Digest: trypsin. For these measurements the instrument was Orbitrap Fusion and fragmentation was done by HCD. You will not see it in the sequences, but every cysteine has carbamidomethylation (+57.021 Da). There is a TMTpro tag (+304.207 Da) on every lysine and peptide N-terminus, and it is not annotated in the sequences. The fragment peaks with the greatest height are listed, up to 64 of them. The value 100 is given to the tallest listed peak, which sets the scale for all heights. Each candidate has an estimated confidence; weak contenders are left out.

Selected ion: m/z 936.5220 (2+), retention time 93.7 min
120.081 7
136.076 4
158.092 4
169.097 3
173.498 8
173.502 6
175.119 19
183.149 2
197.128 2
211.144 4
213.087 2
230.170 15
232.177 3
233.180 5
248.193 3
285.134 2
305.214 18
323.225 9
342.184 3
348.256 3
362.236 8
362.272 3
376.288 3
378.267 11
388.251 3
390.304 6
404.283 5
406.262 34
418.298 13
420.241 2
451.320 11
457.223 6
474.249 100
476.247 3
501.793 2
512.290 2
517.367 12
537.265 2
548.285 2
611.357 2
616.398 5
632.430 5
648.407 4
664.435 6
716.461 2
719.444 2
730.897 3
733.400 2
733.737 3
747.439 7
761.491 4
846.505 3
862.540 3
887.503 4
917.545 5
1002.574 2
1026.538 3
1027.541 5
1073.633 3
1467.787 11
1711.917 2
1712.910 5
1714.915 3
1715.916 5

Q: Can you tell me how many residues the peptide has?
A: A total of 15 residues.

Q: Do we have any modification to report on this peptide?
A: No, there is none to report.

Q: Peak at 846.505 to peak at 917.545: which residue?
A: A gap of 71.040 fits alanine (A), residue mass 71.037.

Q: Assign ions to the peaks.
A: 158.092 is y1-NH3, 169.097 is internal-PA, 175.119 is y1, 183.149 is internal-PL-CO, 211.144 is internal-PL, 213.087 is internal-PD, 305.214 is tag ion, 342.184 is internal-PLM, 378.267 is a1, 406.262 is b1, 457.223 is y4-NH3, 474.249 is y4, 512.290 is internal-PLMVA, 611.357 is internal-PLMVAV, 616.398 is b3, 719.444 is a4, 747.439 is b4, 846.505 is b5, 917.545 is b6, 1026.538 is y10, 1073.633 is b8

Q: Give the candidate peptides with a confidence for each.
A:
1. TPLMVAVGLPDPAMR (0.99)

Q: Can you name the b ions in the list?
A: b1, b3, b4, b5, b6 and b8.

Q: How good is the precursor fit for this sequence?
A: Referenced to the computed m/z of 936.5240, the error is -2.1 ppm.

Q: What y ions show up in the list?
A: y1, y4 and y10.

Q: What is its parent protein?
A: Ankyrin repeat domain 63 (Ankrd63, A0A8I6AAG2), residues 49 to 63.